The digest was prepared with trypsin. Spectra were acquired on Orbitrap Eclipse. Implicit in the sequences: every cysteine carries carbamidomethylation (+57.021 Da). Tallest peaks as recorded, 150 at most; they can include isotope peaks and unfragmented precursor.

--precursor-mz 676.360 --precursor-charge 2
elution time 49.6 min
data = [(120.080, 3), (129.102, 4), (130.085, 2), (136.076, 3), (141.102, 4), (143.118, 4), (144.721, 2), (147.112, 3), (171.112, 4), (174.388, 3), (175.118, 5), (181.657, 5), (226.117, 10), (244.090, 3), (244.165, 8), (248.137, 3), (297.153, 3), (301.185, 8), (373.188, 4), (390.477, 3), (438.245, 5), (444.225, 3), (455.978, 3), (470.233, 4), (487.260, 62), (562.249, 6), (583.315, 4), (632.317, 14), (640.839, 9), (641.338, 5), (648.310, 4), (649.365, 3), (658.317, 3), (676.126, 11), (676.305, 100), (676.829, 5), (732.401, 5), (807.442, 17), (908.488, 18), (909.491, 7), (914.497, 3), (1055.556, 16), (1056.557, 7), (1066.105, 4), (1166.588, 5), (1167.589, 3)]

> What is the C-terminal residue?
K (lysine).

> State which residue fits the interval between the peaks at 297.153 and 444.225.
Gap of 147.072 observed, consistent with residue mass 147.068 for phenylalanine (F).

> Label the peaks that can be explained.
- 147.11: y1
- 244.17: y2
- 301.19: y3
- 438.25: y4
- 807.44: y9
- 908.49: y10
- 1055.56: y11
- 640.84: y13^2
- 297.15: b3
- 444.23: b4
- 129.10: y1-H2O
- 130.09: y1-NH3
- 1166.59: y12-NH3
- 583.32: y12-H2O^2
- 632.32: y13-NH3^2
- 141.10: a2
- 226.12: internal-PQ
- 373.19: internal-PQF
- 120.08: immonium F
- 641.34: y13^2 M+1
- 909.49: y10 M+1
- 1056.56: y11 M+1
- 1167.59: y12-NH3 M+1

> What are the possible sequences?
APQFTGGGVVHGPK (confidence 0.99)

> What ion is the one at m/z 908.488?
The peak at m/z 908.488 is assigned to y10, which represents the last 10 residues (TGGGVVHGPK), charge 1+.

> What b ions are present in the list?
b3 and b4.

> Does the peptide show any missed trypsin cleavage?
Zero.